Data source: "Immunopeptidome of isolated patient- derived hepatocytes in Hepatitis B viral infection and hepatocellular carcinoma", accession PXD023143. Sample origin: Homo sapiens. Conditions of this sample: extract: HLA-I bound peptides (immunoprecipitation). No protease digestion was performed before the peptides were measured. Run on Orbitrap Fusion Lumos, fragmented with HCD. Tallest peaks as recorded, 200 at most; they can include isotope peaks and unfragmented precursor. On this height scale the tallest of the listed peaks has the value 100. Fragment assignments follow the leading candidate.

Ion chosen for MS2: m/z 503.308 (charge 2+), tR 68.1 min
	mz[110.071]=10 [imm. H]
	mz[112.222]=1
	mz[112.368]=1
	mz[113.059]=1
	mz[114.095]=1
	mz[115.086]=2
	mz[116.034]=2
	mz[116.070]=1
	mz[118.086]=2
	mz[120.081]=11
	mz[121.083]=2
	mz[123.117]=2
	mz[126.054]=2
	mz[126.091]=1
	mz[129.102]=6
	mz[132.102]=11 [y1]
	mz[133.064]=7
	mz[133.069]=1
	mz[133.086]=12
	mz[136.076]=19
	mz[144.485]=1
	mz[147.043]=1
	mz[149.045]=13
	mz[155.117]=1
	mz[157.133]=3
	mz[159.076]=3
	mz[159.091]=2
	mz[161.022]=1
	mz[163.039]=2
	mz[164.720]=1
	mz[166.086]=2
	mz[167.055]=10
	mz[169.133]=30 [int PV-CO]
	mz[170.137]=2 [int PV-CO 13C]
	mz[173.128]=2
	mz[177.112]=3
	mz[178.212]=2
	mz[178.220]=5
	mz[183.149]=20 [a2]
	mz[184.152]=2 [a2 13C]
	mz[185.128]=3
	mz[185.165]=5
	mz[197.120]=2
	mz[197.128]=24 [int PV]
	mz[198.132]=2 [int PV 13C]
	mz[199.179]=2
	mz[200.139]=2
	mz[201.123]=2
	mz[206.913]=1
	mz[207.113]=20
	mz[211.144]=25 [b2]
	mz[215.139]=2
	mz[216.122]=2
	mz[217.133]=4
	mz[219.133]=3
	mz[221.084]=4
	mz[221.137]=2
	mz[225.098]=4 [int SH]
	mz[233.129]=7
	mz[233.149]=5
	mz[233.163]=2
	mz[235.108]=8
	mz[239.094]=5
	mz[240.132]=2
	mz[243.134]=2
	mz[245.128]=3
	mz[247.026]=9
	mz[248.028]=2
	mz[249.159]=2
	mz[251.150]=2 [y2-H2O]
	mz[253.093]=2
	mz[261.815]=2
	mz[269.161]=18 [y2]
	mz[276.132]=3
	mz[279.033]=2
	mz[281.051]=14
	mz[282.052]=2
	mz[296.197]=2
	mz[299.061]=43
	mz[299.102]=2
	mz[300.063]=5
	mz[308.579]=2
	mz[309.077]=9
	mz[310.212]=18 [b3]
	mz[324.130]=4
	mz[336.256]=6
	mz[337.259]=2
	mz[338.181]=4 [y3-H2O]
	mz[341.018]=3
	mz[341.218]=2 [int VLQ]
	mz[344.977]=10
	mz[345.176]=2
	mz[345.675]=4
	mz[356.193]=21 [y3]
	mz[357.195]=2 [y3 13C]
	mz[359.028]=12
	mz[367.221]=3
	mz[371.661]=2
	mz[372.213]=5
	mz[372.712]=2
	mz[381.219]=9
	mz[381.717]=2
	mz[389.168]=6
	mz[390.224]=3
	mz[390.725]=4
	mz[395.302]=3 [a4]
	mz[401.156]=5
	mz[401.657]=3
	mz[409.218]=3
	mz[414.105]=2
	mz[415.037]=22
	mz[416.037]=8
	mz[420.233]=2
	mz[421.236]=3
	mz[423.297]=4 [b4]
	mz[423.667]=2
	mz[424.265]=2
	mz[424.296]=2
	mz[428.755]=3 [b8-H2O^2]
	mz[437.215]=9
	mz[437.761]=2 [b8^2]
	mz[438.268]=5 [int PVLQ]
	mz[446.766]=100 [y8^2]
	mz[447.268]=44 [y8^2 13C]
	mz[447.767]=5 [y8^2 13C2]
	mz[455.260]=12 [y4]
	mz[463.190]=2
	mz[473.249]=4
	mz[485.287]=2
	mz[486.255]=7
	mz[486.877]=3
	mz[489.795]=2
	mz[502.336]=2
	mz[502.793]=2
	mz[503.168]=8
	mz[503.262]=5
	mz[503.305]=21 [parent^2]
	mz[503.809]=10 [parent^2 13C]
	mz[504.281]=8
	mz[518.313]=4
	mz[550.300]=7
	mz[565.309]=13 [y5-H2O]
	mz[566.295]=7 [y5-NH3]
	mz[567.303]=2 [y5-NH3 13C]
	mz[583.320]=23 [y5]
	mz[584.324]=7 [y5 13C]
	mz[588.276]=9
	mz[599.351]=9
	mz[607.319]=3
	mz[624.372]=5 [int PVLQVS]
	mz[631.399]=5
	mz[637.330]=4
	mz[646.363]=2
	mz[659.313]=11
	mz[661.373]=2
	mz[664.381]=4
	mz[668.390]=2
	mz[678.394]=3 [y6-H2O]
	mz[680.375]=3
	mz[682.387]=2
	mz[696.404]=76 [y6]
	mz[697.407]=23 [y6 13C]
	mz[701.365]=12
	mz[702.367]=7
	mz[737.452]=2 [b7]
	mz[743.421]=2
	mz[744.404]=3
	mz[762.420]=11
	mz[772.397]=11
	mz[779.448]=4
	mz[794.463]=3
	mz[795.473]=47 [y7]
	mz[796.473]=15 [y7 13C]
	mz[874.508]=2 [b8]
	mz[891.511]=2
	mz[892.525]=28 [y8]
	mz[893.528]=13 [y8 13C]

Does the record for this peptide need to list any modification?
No modification to report.

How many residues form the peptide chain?
Number of residues: 9.

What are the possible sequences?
{"LPVLQVSHI": 0.99}
Looks chimeric with: NPYIVRMI (2+, m/z 503.28): y4 518.313, y5 631.399, b6 743.421, y6 794.463, y7 891.511